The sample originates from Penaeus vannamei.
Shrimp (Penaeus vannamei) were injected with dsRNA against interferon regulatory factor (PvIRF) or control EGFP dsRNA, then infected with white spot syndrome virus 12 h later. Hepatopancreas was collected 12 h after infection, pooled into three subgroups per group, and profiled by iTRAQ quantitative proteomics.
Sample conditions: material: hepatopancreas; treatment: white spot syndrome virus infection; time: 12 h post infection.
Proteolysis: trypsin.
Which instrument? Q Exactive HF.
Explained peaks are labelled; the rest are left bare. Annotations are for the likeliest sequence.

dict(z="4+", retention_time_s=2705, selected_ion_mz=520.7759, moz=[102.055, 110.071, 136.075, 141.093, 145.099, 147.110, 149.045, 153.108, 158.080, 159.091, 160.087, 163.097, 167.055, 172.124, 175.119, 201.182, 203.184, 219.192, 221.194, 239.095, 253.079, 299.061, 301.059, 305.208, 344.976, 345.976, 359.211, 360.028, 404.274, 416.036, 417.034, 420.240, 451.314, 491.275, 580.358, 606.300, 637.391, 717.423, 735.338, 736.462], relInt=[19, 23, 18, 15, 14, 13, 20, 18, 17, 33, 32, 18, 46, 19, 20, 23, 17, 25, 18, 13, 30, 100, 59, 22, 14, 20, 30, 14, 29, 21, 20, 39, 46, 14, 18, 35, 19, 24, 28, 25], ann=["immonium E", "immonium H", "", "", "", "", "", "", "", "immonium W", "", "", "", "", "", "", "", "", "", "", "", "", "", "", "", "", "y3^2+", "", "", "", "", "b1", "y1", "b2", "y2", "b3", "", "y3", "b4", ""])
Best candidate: (itraq8)-DADELESWIHEK(itraq8)
Assignment confidence: very strong
PTMs: an iTRAQ 8-plex tag on the N-terminus and an iTRAQ 8-plex tag on K12
Calculated mass: 2079.0734 Da
Mass error: +0.5 ppm
Matched intensity: 30%
Bonds covered: 7 of 11
Source protein: Spectrin alpha chain (C7M84_018870, A0A3R7LUE4)
Residues: 56-67
Species: Penaeus vannamei
Order taken from the database: L5-I9